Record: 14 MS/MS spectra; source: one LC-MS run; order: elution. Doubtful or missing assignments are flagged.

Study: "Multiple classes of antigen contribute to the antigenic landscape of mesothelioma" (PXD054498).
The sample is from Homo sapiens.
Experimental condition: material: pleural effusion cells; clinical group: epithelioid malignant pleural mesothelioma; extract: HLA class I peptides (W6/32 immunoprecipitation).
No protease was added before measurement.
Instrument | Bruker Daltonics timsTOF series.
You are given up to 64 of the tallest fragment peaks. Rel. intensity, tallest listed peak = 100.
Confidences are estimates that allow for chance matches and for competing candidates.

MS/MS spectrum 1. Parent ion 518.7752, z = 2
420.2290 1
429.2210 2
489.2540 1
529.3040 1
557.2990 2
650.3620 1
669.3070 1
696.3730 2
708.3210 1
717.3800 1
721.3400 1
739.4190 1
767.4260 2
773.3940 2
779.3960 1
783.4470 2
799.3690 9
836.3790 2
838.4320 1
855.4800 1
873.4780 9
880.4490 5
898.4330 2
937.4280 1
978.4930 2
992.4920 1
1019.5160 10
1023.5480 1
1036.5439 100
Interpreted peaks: {"a_5": 529.3040, "b_5": 557.2990, "y_6": 650.3620, "b_6-NH3": 696.3730, "b_7-NH3": 767.4260, "y_7": 779.3960, "b_8-NH3": 838.4320, "b_8": 855.4800, "y_8": 880.4490, "p": 1036.5439}
Call: RTEGIRAAY, 0.90
Monoisotopic mass: 1035.5461 Da
Error: -9.9 ppm
Protein match: Leucine-rich repeat serine/threonine-protein kinase 1 (LRRK1, Q38SD2)
Neutral mass: 1035.536 Da

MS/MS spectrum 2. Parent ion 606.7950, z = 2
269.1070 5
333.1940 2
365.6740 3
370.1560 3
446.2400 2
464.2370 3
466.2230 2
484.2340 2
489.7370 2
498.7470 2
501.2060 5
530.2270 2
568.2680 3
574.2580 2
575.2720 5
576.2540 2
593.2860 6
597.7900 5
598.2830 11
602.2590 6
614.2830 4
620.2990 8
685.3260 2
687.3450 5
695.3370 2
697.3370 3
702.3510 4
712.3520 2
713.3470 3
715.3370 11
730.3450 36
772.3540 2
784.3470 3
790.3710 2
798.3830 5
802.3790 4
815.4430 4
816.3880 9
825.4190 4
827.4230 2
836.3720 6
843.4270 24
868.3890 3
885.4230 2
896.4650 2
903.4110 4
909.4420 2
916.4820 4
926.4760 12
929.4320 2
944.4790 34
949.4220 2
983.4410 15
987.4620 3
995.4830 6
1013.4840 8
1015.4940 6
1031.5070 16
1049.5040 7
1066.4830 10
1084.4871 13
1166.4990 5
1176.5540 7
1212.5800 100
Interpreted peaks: {"y_2": 269.1070, "b_6^2+": 365.6740, "y_3": 370.1560, "b_4-H2O": 446.2400, "internal-FSEH": 501.2060, "b_5-H2O": 575.2720, "b_5-NH3": 576.2540, "b_5": 593.2860, "p-H2O^2+": 597.7900, "p-NH3^2+": 598.2830, "y_5": 620.2990, "a_6": 702.3510, "b_6": 730.3450, "a_7": 815.4430, "b_7-H2O": 825.4190, "y_7": 836.3720, "b_7": 843.4270, "a_8": 916.4820, "b_8-H2O": 926.4760, "b_8": 944.4790, "y_8": 983.4410, "b_9-H2O": 1013.4840, "b_9": 1031.5070, "y_9-H2O": 1066.4830, "y_9": 1084.4871, "p": 1212.5800}
Call: KTFSEHLTSY, 0.99
Monoisotopic mass: 1211.5823 Da
Error: -5.6 ppm
Protein match: Protein phosphatase 1 regulatory subunit 21 (PPP1R21, Q6ZMI0)
Neutral mass: 1211.575 Da

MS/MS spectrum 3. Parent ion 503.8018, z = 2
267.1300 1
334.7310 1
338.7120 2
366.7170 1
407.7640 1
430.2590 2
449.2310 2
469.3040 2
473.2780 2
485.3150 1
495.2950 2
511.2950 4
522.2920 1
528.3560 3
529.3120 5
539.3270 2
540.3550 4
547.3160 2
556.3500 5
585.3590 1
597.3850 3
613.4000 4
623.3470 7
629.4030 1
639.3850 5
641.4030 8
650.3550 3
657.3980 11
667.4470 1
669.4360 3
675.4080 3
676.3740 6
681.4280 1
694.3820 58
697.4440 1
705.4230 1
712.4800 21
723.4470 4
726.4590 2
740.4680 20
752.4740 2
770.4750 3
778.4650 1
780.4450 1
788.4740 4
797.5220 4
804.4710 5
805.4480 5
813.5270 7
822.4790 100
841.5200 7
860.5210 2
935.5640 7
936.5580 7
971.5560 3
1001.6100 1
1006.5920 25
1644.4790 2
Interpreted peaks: {"y_2": 267.1300, "y_4-H2O": 449.2310, "p-NH3^2+": 495.2950, "b_5": 540.3550, "a_6": 613.4000, "y_5": 623.3470, "b_6": 641.4030, "y_6-H2O": 676.3740, "y_6": 694.3820, "a_7": 712.4800, "b_7-NH3": 723.4470, "b_7": 740.4680, "y_7-H2O": 804.4710, "y_7-NH3": 805.4480, "a_8": 813.5270, "y_7": 822.4790, "b_8": 841.5200, "y_8": 935.5640, "y_8 13C": 936.5580, "p": 1006.5920}
Call: ALKARTVTF, 0.99
Monoisotopic mass: 1005.5971 Da
Error: -8.0 ppm
Neutral mass: 1005.589 Da

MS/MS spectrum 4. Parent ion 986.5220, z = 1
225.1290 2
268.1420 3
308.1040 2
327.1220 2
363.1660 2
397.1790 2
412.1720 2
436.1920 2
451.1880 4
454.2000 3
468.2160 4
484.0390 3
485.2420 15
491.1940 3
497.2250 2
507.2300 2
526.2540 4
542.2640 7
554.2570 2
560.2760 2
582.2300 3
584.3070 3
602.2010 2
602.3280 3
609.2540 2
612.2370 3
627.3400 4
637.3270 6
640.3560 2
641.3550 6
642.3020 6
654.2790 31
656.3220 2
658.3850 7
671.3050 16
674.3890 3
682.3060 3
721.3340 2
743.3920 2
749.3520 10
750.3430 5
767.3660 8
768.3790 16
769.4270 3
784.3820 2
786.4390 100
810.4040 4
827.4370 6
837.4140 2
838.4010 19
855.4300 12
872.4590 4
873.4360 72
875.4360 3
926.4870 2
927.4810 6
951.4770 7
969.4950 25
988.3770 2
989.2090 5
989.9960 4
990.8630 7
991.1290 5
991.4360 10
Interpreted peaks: {"b_4-NH3": 468.2160, "b_4": 485.2420, "b_5": 542.2640, "y_6-NH3": 641.3550, "b_6-NH3": 654.2790, "y_6": 658.3850, "b_6": 671.3050, "b_7-NH3": 767.3660, "b_7": 784.3820, "y_7": 786.4390, "a_8": 827.4370, "b_8-H2O": 837.4140, "b_8-NH3": 838.4010, "b_8": 855.4300, "p-NH3": 969.4950}
Call: AEQRGELAL, 0.50; else AEQRGELAI, 0.50
I/L variants: identical fragment masses.
Neutral mass: 985.515 Da

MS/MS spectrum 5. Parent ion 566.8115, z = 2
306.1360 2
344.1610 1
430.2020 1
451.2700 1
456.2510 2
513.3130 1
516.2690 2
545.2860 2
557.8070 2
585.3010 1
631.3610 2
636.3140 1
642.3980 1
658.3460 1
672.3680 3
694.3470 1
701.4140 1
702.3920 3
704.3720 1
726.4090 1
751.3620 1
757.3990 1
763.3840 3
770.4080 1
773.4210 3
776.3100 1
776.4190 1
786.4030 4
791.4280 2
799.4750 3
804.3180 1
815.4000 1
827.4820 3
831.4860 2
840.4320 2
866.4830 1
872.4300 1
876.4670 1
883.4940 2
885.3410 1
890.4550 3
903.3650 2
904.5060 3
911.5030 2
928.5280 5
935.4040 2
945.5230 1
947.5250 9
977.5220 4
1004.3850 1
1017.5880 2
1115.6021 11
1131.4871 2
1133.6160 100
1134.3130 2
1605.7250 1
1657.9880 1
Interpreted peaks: {"b_7-NH3^2+": 456.2510, "b_4": 513.3130, "p-H2O^2+": 557.8070, "y_5": 776.4190, "b_6": 827.4820, "y_6": 904.5060, "b_7-NH3": 911.5030, "b_7": 928.5280, "y_7": 1017.5880}
Call: DLKRKWTW, 0.90
Monoisotopic mass: 1131.6189 Da
Error: -9.2 ppm
Neutral mass: 1131.608 Da

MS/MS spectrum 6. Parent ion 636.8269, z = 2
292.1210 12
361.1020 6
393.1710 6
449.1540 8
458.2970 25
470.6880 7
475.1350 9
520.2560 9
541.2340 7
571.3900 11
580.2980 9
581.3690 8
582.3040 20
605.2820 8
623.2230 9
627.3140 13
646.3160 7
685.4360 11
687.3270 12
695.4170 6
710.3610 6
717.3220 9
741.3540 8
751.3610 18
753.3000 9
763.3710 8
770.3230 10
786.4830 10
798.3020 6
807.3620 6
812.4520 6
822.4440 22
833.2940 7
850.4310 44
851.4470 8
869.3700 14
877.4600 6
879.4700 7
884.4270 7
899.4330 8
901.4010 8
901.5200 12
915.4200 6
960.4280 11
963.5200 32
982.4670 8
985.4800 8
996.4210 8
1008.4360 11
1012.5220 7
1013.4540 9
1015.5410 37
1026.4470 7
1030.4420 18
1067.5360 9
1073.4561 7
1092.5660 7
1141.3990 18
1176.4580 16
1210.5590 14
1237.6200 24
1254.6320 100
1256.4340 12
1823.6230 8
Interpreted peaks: {"y_4": 458.2970, "y_5": 571.3900, "y_6": 685.4360, "y_7": 786.4830, "b_7-NH3": 798.3020, "b_8-NH3": 869.3700, "y_9": 1015.5410}
Call: QEDNTNLARVL, 0.90
Monoisotopic mass: 1271.6470 Da
Error: -6.1 ppm
Protein match: Protein arginine N-methyltransferase 5 (PRMT5, O14744)
Neutral mass: 1271.639 Da

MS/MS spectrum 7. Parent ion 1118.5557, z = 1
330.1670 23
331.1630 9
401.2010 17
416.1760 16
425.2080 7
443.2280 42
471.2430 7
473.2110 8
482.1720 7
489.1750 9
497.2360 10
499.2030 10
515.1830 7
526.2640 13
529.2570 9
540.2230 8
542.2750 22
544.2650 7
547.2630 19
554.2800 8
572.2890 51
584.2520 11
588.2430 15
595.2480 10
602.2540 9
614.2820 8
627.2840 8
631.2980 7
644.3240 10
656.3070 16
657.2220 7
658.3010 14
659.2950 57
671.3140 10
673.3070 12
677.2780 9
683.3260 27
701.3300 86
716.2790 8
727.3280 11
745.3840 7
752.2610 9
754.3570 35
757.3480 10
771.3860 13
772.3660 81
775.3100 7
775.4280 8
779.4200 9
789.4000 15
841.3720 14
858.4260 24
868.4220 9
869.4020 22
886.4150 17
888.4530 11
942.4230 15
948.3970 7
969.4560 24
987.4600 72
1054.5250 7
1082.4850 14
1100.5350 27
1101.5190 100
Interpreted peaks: {"b_3": 330.1670, "internal-EANT": 416.1760, "internal-EVLE": 471.2430, "y_5-H2O": 529.2570, "y_5": 547.2630, "b_5-H2O": 554.2800, "b_5": 572.2890, "y_6-H2O": 658.3010, "y_6-NH3": 659.2950, "b_6-H2O": 683.3260, "b_6": 701.3300, "b_7-H2O": 754.3570, "y_7-H2O": 771.3860, "b_7": 772.3660, "y_7": 789.4000, "a_8": 858.4260, "b_8-H2O": 868.4220, "b_8-NH3": 869.4020, "b_8": 886.4150, "y_8": 888.4530, "b_9-H2O": 969.4560, "b_9": 987.4600, "p-H2O": 1100.5350, "p-NH3": 1101.5190}
Call: TEVLEEANTL, 0.99
Monoisotopic mass: 1117.5503 Da
Error: -1.7 ppm
Protein match: Non-structural maintenance of chromosomes element 4 homolog A (NSMCE4A, Q9NXX6)
Neutral mass: 1117.548 Da

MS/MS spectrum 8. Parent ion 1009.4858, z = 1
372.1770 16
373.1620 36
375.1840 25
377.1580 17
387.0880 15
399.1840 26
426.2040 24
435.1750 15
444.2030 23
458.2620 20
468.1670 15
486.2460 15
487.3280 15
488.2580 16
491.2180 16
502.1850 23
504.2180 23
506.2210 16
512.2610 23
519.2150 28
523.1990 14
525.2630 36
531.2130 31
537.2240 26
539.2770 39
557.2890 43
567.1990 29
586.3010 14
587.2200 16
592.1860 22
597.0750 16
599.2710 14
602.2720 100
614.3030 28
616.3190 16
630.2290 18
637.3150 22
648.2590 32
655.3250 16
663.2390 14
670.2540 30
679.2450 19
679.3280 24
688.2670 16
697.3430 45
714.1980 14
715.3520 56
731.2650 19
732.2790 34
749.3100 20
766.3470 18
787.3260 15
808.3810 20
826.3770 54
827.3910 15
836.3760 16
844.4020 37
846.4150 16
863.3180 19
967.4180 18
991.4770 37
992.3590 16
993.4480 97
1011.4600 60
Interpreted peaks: {"b_4": 373.1620, "y_4-H2O": 435.1750, "b_5": 486.2460, "y_5-H2O": 506.2210, "b_6-H2O": 539.2770, "b_6": 557.2890, "a_7": 586.3010, "b_7": 614.3030, "y_6": 637.3150, "b_8-H2O": 697.3430, "b_8": 715.3520, "y_7": 766.3470, "b_9-H2O": 826.3770, "b_9-H2O 13C": 827.3910, "b_9": 844.4020, "p-H2O": 991.4770}
Call: ATAELAGTEF, 0.99
Monoisotopic mass: 1008.4764 Da
Error: +2.1 ppm
Protein match: Large subunit GTPase 1 homolog (LSG1, Q9H089)
Neutral mass: 1008.479 Da

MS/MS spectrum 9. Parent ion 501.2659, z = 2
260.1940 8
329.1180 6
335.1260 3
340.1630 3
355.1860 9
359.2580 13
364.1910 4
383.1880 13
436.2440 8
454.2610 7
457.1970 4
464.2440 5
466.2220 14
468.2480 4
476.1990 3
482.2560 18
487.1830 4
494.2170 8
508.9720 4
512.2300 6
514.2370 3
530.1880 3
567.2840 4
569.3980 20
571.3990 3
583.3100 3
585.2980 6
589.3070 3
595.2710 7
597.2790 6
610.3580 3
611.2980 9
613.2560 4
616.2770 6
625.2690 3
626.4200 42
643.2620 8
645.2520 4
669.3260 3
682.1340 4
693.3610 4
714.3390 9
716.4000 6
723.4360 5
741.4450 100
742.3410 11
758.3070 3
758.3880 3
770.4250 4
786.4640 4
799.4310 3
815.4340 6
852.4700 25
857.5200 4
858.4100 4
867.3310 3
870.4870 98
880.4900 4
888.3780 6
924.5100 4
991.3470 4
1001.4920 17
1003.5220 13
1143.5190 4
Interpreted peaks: {"y_2": 260.1940, "internal-DGPI": 383.1880, "b_5": 530.1880, "y_5": 569.3980, "y_6": 626.4200, "a_7": 714.3390, "y_7-H2O": 723.4360, "y_7": 741.4450, "b_7": 742.3410, "y_8-H2O": 852.4700, "y_8": 870.4870}
Call: MEDGPIVKL, 0.99
Monoisotopic mass: 1000.5263 Da
Error: -9.0 ppm
Protein match: DNA-directed RNA polymerase III subunit RPC2 (POLR3B, Q9NW08)
Neutral mass: 1000.517 Da

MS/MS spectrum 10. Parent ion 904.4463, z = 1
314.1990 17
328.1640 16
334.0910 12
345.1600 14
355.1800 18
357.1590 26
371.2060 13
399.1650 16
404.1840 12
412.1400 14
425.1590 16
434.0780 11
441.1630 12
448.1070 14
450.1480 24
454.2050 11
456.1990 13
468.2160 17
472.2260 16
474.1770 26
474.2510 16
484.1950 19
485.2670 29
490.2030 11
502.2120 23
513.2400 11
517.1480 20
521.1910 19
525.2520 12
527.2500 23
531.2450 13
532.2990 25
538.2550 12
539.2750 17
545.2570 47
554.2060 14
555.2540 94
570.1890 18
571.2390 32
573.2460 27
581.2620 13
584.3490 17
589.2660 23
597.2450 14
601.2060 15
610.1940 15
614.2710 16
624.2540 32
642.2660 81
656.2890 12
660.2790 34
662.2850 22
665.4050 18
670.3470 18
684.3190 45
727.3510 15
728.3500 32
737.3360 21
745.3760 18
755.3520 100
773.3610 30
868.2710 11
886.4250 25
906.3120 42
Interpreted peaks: {"b_5-H2O": 484.1950, "b_5": 502.2120, "y_5": 532.2990, "a_6": 545.2570, "b_6": 573.2460, "b_7-H2O": 642.2660, "b_7": 660.2790, "a_8": 745.3760, "b_8-H2O": 755.3520, "b_8": 773.3610}
Call: SEGVEASIL, 0.90
Monoisotopic mass: 903.4549 Da
Error: -17.6 ppm
Protein match: Phosphatidylinositol N-acetylglucosaminyltransferase subunit Q (PIGQ, Q9BRB3)
Neutral mass: 903.439 Da

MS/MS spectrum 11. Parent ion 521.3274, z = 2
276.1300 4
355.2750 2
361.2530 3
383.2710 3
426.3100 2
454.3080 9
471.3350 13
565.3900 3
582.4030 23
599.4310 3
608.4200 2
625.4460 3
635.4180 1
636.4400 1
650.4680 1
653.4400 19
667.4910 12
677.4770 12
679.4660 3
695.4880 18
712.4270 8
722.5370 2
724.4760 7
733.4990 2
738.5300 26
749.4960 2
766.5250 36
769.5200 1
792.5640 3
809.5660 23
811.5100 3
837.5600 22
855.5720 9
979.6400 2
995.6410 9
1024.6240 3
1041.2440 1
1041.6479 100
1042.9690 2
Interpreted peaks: {"y_2": 276.1300, "a_3": 355.2750, "b_3": 383.2710, "a_4": 426.3100, "b_4": 454.3080, "b_5": 582.4030, "a_6": 667.4910, "b_6-H2O": 677.4770, "b_6": 695.4880, "a_7": 738.5300, "b_7-NH3": 749.4960, "b_7": 766.5250, "a_8": 809.5660, "b_8": 837.5600, "p": 1041.6479}
Call: RIIAKLAAW, 0.99
Monoisotopic mass: 1040.6495 Da
Error: -8.9 ppm
Protein match: V-type proton ATPase subunit H (ATP6V1H, Q9UI12)
Neutral mass: 1040.640 Da

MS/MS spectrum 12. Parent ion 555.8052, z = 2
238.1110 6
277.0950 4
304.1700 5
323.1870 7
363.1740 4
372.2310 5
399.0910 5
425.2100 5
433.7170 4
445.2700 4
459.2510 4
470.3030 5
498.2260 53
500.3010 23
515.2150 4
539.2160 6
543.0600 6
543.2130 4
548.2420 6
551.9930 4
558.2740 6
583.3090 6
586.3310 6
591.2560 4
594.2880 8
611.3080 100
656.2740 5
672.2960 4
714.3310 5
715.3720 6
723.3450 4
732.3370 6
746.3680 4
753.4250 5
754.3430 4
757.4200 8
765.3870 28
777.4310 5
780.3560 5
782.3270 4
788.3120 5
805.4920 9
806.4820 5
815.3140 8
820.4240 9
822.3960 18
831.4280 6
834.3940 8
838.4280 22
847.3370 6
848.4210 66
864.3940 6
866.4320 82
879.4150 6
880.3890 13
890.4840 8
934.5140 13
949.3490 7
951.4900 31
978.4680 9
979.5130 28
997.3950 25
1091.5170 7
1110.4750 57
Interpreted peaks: {"b_8-NH3^2+": 425.2100, "b_8^2+": 433.7170, "b_4": 498.2260, "y_5": 500.3010, "a_5": 583.3090, "b_5-NH3": 594.2880, "b_5": 611.3080, "b_7": 765.3870, "a_8": 838.4280, "b_8-H2O": 848.4210, "b_8": 866.4320, "b_9": 979.5130}
Call: REPDLPGTLL, 0.99
Monoisotopic mass: 1109.6081 Da
Error: -11.0 ppm
Protein match: GDP-D-glucose phosphorylase 1 (GDPGP1, Q6ZNW5)
Neutral mass: 1109.596 Da

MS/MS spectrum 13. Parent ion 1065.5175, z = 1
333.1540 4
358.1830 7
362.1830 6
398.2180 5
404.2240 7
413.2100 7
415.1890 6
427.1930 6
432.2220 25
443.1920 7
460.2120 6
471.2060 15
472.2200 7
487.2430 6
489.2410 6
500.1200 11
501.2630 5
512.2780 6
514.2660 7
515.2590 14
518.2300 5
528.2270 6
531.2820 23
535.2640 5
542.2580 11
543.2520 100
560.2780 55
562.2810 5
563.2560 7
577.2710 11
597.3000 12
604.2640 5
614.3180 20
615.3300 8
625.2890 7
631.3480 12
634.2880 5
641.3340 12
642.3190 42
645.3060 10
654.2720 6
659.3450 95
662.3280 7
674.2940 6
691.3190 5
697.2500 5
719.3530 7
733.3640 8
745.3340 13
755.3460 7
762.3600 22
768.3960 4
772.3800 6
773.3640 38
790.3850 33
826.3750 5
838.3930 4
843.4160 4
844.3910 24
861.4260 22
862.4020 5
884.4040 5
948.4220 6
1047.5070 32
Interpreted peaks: {"internal-FNA": 333.1540, "internal-VFNA": 432.2220, "b_4-NH3": 472.2200, "b_4": 489.2410, "b_5-NH3": 543.2520, "b_5": 560.2780, "y_5": 577.2710, "a_6": 631.3480, "b_6-H2O": 641.3340, "b_6-NH3": 642.3190, "b_6": 659.3450, "y_6-NH3": 674.2940, "y_6": 691.3190, "b_7-H2O": 772.3800, "b_7-NH3": 773.3640, "b_7": 790.3850, "y_7": 838.3930, "b_8-H2O": 843.4160, "b_8-NH3": 844.3910, "b_8": 861.4260, "p-H2O": 1047.5070}
Call: QVFNAVMAW, 0.99
Monoisotopic mass: 1064.5113 Da
Error: -1.0 ppm
Protein match: Kelch-like protein 20 (KLHL20, Q9Y2M5)
Neutral mass: 1064.510 Da

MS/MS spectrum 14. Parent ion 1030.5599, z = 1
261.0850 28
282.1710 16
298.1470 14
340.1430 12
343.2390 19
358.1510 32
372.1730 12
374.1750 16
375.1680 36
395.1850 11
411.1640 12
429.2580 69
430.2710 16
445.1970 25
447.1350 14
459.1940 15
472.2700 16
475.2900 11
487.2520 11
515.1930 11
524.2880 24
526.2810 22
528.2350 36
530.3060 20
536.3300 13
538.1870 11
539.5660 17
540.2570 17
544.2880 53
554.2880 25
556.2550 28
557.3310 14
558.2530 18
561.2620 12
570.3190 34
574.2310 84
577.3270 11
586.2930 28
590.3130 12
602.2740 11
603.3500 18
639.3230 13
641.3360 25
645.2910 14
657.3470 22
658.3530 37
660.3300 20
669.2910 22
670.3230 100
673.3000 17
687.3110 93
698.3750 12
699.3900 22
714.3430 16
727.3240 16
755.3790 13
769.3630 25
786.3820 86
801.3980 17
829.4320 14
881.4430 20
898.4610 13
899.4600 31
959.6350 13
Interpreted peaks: {"b_2": 261.0850, "b_3": 374.1750, "y_4": 429.2580, "b_4": 487.2520, "y_5-H2O": 526.2810, "y_5": 544.2880, "b_5": 602.2740, "y_6": 657.3470, "b_7": 786.3820, "b_8-H2O": 881.4430, "b_8": 899.4600}
Call: MELLDPSLL, 0.90; else EEVSLEVLL, 0.05
The fragments do not clearly separate these candidates.
Monoisotopic mass: 1029.5416 Da
Error: +10.7 ppm
Protein match: Ras and Rab interactor 2 (RIN2, Q8WYP3)
Neutral mass: 1029.553 Da